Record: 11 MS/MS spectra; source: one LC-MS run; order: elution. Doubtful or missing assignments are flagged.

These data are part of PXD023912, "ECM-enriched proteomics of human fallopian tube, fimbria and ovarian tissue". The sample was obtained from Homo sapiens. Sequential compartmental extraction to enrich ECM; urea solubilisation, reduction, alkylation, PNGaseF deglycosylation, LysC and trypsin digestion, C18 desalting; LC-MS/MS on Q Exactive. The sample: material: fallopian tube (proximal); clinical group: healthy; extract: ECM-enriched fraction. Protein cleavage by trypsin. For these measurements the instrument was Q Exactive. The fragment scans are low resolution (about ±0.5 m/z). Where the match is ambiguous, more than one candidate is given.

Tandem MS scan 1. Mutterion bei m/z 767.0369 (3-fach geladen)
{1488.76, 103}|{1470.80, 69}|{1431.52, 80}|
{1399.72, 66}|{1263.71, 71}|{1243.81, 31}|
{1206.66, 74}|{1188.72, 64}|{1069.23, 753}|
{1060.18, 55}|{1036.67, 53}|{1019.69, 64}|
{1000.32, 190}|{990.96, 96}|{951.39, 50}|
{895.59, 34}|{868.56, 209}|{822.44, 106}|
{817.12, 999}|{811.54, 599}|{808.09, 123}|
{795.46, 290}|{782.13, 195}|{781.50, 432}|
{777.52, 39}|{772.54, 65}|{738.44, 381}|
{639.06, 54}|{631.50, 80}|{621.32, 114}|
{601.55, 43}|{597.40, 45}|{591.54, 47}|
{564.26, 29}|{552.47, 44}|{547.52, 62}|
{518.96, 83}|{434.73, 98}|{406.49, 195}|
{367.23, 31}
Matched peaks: 601.55 y6 | 811.54 y8 +PP[Oxidation] | 406.49 y8^2 | 868.56 y9 +G | 434.73 y9^2 | 1036.67 y11 +PA | 518.96 y11^2 | 547.52 y12^2 +G | 781.50 y18^2 | 817.12 y19^2 +A | 1000.32 y23^2 | 738.44 b9 | 795.46 b10 +G | 1206.66 b15 | 1263.71 b16 +G | 1488.76 b19 +PAG | 639.06 y15-18^2 | 772.54 y18-18^2 | 808.09 y19-18^2 | 777.52 b10-18 | 1188.72 b15-18 | 1470.80 b19-18
Leading candidate: GEGGPP[Oxidation]GVAGPP[Oxidation]GGSGPAGPP[Oxidation]GP[Oxidation]QGVK
Reliability: very low, 25%
Could also be: GEGGPP[Oxidation]GVAGPP[Oxidation]GGSGPAGP[Oxidation]P[Oxidation]GPQGVK, very low, 10%

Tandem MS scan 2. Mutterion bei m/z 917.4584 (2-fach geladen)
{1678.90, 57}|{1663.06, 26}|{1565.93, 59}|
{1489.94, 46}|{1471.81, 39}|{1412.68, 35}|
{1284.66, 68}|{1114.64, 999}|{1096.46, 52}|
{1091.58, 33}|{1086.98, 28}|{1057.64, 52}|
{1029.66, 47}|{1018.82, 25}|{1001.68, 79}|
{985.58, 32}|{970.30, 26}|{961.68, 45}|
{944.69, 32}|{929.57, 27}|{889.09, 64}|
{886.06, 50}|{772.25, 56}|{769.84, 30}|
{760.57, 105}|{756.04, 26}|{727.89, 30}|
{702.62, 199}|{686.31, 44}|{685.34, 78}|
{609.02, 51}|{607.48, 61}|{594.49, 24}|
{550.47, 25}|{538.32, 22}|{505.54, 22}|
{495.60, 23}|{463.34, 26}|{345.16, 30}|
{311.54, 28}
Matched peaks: 345.16 y3 +P[Oxidation]GR | 760.57 y8 | 944.69 y10 +LA | 1001.68 y11 +G | 1114.64 y12 +P[Oxidation] | 1284.66 y14 +GL | 1412.68 y15 +Q | 889.09 y19^2 | 550.47 b6 | 607.48 b7 +G | 1489.94 b17 | 685.34 y7-18 | 1663.06 y18-17 | 702.62 b8-18 | 985.58 b11-18 | 1057.64 b12-17 | 1471.81 b17-18 | 686.31 y7-18+i
Leading candidate: GPP[Oxidation]GPQGLP[Oxidation]GLAGTAGEP[Oxidation]GR
Reliability: very low, 35%
Could also be: -

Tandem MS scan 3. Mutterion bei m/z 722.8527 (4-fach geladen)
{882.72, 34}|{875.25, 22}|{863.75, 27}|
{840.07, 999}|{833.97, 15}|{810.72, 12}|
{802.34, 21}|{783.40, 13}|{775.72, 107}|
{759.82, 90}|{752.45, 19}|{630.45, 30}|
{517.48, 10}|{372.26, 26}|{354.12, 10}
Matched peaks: 775.72 y16^2 | 875.25 y19^2 +AGA | 759.82 y25^3 | 863.75 y29^3 | 882.72 y30^3 +G | 372.26 b5 | 783.40 b10
Leading candidate: GDAGAP[Oxidation]GAP[Oxidation]GGKGDAGAP[Oxidation]GERGPP[Oxidation]GLAGAP[Oxidation]GLR
Reliability: very low, 30%
Could also be: -

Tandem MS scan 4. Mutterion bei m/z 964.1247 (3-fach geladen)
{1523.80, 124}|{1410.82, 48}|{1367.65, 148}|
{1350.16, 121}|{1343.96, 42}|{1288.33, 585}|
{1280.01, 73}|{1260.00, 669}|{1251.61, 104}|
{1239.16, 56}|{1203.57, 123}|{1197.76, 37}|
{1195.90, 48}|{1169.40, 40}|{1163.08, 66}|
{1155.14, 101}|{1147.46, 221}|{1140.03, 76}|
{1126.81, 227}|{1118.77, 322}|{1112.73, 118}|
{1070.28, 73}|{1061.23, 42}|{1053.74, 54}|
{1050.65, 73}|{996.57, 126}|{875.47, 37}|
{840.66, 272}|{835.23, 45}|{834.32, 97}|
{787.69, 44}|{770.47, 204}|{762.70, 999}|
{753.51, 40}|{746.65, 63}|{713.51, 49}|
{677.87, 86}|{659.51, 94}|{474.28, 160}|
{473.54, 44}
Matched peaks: 474.28 y4 | 659.51 y6 +GK | 1112.73 y11 | 1410.82 y15 | 1523.80 y16 +P[Oxidation] | 762.70 y16^2 | 1070.28 y22^2 | 1118.77 y23^2 +P | 1147.46 y24^2 +G | 1203.57 y25^2 +P[Oxidation] | 1260.00 y26^2 +P[Oxidation] | 840.66 y26^3 | 1288.33 y27^2 +G | 1197.76 b12 | 1367.65 b14 +GL | 753.51 y16-18^2 | 1061.23 y22-18^2
Leading candidate: GEQGP[Oxidation]P[Oxidation]GPP[Oxidation]GFQGLP[Oxidation]GPSGPAGEVGKP[Oxidation]GER
Reliability: very low, 30%
Could also be: GEQGPP[Oxidation]GP[Oxidation]P[Oxidation]GFQGLP[Oxidation]GPSGPAGEVGKP[Oxidation]GER, very low, 5%

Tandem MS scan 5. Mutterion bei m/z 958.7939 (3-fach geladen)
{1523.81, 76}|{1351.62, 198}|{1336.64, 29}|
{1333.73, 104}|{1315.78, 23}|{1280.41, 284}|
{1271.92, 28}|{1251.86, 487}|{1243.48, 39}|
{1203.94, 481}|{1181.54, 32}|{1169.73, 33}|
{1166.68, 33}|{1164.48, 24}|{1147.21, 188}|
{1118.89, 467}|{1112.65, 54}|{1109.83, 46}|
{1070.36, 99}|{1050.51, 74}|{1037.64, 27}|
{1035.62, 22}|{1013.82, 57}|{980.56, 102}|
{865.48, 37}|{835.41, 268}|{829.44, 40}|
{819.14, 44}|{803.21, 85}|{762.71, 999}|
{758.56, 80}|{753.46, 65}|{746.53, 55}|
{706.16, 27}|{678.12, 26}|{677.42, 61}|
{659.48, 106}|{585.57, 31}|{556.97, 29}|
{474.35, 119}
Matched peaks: 474.35 y4 | 659.48 y6 +GK | 758.56 y7 +V | 1112.65 y11 | 556.97 y11^2 | 1169.73 y12 +G | 677.42 y14^2 +PS | 706.16 y15^2 +G | 1523.81 y16 +P[Oxidation] | 762.71 y16^2 | 819.14 y17^2 +L | 1013.82 y21^2 | 1070.36 y22^2 +P[Oxidation] | 1118.89 y23^2 +P | 1147.21 y24^2 +G | 1203.94 y25^2 +P[Oxidation] | 803.21 y25^3 | 1251.86 y26^2 +P | 835.41 y26^3 | 1280.41 y27^2 +G | 1181.54 b12 | 1351.62 b14 +GL | 1109.83 y23-18^2 | 1035.62 b11-18 | 1333.73 b14-18
Leading candidate: GEQGPP[Oxidation]GPP[Oxidation]GFQGLP[Oxidation]GPSGPAGEVGKP[Oxidation]GER
Reliability: moderate, 70%
Could also be: -

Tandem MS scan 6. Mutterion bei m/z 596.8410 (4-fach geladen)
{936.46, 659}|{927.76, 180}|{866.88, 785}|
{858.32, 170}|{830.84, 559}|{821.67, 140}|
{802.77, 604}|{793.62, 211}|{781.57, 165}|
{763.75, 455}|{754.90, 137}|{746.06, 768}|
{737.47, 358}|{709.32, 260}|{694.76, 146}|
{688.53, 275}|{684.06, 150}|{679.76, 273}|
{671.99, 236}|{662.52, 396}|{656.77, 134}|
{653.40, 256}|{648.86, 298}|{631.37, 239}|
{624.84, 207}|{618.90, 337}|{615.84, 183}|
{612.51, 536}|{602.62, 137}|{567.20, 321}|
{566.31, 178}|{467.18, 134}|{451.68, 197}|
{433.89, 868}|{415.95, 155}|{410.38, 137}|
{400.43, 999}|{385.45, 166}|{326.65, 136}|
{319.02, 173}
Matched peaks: 400.43 y4 | 612.51 y6 +VL | 631.37 y13^2 | 688.53 y14^2 +N | 746.06 y15^2 +N[Deamidated] | 802.77 y16^2 +I | 866.88 y17^2 +Q | 653.40 b6 | 781.57 b7 +Q | 830.84 b16^2 | 936.46 b18^2 +LV | 821.67 b16-18^2 | 927.76 b18-18^2
Leading candidate: QLINALQIN[Deamidated]NTAVGHALVLPAGR
Reliability: moderate, 65%
Could also be: QLINALQINN[Deamidated]TAVGHALVLPAGR, very low, 30%

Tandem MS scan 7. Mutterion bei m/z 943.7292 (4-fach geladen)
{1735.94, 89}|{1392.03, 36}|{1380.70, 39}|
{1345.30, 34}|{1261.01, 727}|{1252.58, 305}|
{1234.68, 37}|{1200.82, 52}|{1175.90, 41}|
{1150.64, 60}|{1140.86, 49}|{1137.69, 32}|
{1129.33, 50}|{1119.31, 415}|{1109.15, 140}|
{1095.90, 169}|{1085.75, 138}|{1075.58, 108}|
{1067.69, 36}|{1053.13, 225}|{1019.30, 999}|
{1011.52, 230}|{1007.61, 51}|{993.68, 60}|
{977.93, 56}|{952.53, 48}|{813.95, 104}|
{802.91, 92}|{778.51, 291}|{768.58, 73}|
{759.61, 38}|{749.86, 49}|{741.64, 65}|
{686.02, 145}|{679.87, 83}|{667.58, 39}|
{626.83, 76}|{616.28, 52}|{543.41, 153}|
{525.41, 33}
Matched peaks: 1085.75 y10 | 543.41 y10^2 | 1200.82 y11 +D | 686.02 y13^2 +P[Oxidation]G | 749.86 y14^2 +Q | 813.95 y16^2 +AG | 1019.30 y20^2 | 679.87 y20^3 | 1075.58 y21^2 +L | 1119.31 y22^2 +S | 1175.90 y23^2 +I | 1261.01 y25^2 +P[Oxidation]G | 977.93 y30^3 | 1053.13 y33^3 +GPA | 1095.90 y34^3 +Q | 616.28 b6 | 1011.52 b11 | 1252.58 b14 +P[Oxidation]GA | 1735.94 b19 | 1109.15 b24^2 | 1137.69 b25^2 +G | 1234.68 b14-18
Leading candidate: GFP[Oxidation]GLQGPAGLP[Oxidation]GAP[Oxidation]GISLPSLIAGQP[Oxidation]GDP[Oxidation]GRP[Oxidation]GLDGER
Reliability: very low, 35%
Could also be: -

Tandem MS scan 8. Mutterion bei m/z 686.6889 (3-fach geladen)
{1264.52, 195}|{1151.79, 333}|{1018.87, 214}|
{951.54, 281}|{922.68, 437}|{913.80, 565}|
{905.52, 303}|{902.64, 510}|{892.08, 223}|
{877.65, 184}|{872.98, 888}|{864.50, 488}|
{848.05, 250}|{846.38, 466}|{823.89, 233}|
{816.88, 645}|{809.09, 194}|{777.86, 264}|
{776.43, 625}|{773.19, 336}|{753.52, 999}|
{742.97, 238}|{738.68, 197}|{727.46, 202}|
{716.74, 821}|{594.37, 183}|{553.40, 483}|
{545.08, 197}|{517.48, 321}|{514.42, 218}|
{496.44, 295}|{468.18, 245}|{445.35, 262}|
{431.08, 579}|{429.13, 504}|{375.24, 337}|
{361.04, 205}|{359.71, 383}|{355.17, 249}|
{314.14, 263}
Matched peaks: 375.24 y3 +CPR | 776.43 y7 | 445.35 y8^2 +I | 716.74 y13^2 | 773.19 y14^2 +I | 816.88 y15^2 +S | 872.98 y16^2 +L | 922.68 y17^2 +V | 314.14 b3 +DVV | 514.42 b5 +LS
Leading candidate: DVVLSIVNDLTIAESNCPR
Reliability: high, 85%
Could also be: -
Mods: none
Bond coverage: 8 of 18
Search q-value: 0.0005

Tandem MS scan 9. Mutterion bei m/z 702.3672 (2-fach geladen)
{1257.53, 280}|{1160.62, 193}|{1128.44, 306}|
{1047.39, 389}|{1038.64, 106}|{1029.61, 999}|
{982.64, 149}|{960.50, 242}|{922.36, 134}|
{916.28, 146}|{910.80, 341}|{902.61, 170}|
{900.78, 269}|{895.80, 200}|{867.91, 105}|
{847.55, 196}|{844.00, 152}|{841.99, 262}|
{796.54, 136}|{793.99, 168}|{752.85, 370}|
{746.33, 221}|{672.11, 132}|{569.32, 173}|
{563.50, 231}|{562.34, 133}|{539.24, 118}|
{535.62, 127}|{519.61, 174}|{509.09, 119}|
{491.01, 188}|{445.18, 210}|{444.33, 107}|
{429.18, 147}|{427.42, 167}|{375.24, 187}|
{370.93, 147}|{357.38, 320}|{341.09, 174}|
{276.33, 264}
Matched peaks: 276.33 y2 +EK | 375.24 y3 +V | 746.33 y6 +EEL | 960.50 y8 +DV | 1047.39 y9 +S | 1160.62 y10 +L | 357.38 b3 +[Carbamyl]-SLL | 444.33 b4 +S | 916.28 b8 | 1029.61 b9 +L | 1128.44 b10 +V | 1257.53 b11 +E
Leading candidate: [Carbamyl]-SLLSDVEELVEK
Reliability: high, 90%
Could also be: -
Mods: carbamylation on the N-terminus
Bond coverage: 8 of 11
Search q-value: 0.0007

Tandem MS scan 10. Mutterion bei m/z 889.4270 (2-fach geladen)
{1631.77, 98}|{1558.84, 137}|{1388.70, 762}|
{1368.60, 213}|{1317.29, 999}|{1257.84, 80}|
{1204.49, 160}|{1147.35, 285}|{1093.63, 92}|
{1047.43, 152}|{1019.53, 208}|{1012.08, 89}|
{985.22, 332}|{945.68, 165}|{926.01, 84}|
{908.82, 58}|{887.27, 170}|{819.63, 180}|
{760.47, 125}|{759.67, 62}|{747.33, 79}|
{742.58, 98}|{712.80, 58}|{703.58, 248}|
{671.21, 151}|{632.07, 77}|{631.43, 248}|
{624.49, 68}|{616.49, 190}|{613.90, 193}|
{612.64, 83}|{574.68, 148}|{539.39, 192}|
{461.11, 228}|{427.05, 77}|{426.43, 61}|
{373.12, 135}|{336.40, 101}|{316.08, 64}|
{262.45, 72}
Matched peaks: 262.45 y2 +DK | 461.11 y4 +AQ | 631.43 y6 +GL | 760.47 y7 +E | 632.07 b6 | 703.58 b7 +A | 887.27 b9 +AL | 1147.35 b11 +ME | 1204.49 b12 +G | 1388.70 b14 +LA | 1631.77 b16 +QD | 373.12 y3-17
Leading candidate: [Carbamyl]-DSLAAMAALMEGLAQDK
Reliability: high, 85%
Could also be: -
Mods: carbamylation on the N-terminus
Bond coverage: 10 of 16
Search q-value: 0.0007

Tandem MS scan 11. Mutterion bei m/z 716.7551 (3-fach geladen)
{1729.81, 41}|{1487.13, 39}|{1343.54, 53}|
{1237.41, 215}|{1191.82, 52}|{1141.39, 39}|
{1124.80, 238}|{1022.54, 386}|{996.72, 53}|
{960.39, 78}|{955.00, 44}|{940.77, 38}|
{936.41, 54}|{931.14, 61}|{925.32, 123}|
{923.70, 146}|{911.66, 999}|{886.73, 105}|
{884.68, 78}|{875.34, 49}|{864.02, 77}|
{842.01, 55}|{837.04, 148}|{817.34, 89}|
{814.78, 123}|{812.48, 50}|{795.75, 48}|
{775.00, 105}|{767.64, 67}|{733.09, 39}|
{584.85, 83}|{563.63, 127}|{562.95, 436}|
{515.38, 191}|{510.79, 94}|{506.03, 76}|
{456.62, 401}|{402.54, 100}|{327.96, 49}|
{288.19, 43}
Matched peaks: 288.19 y2 +IR | 402.54 y3 +N | 515.38 y4 +I | 814.78 y7 +SVL | 911.66 y8 +P | 456.62 y8^2 | 775.00 y14^2 | 812.48 b8 | 925.32 b9 +I | 1124.80 b11 +QA | 562.95 b11^2 | 817.34 b16^2 | 931.14 b18^2 +IN
Leading candidate: [Carbamyl]-AQASAQLVIQALPSVLINIR
Reliability: very low, 35%
Could also be: -